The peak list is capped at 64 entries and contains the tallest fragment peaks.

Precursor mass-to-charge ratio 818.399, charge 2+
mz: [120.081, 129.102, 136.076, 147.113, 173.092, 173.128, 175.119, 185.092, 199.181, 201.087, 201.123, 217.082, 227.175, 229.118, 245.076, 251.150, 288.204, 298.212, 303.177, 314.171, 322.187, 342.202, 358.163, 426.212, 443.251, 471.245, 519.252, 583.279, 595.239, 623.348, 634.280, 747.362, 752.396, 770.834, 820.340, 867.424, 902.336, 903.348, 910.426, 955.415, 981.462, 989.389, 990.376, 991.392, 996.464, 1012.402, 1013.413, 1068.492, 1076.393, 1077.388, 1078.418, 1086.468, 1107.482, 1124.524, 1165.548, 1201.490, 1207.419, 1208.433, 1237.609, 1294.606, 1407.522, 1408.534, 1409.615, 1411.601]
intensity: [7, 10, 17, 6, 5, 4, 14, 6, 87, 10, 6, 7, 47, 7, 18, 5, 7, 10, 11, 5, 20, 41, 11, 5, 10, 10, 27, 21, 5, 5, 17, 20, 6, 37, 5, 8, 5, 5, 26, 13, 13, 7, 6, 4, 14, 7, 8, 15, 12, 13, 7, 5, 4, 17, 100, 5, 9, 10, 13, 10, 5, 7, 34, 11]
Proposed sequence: LIDEPSAYLDSEQR
ID confidence: 99%
Other contenders: nothing close
Molecular formula: C70H110N18O27 | Calculated monoisotopic mass: 1634.7788 Da | Intensity explained: 61% | Bonds covered: 11 of 13 | Protein's organism: Homo sapiens | Observed mass: 1634.783 Da | Order not shown by the fragments: S11-E12
Ions assigned: 175.119 [y1]; 303.177 [y2]; 519.252 [y4]; 634.280 [y5]; 747.362 [y6]; 910.426 [y7]; 981.462 [y8]; 1068.492 [y9]; 1165.548 [y10]; 583.279 [y10^2+]; 1409.615 [y12]; 227.175 [b2]; 342.202 [b3]; 471.245 [b4]; 199.181 [a2]; 443.251 [a4]; 185.092 [int(PS)]; 201.123 [int(ID-CO)]; 217.082 [int(SE)]; 229.118 [int(ID)]; 245.076 [int(DE)]; 358.163 [int(IDE)]; 136.076 [Imm-Y]
Likely also present: LLAEMSSFC(+57.02)GDM(+15.99)EK [z=2] - 147.113 [y1]; 298.212 [b3]; 595.239 [y5]; 902.336 [y7]; 1407.522 [y12]

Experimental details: Species of origin: Homo sapiens. Sample details: material: peripheral blood mononuclear cell nuclear extract; treatment: none (nuclear proteome); extract: nuclear extract, FASP digest; method: label-free, SAX fractionation; fraction: SAX pH 3. Fragmentation was carried out by HCD.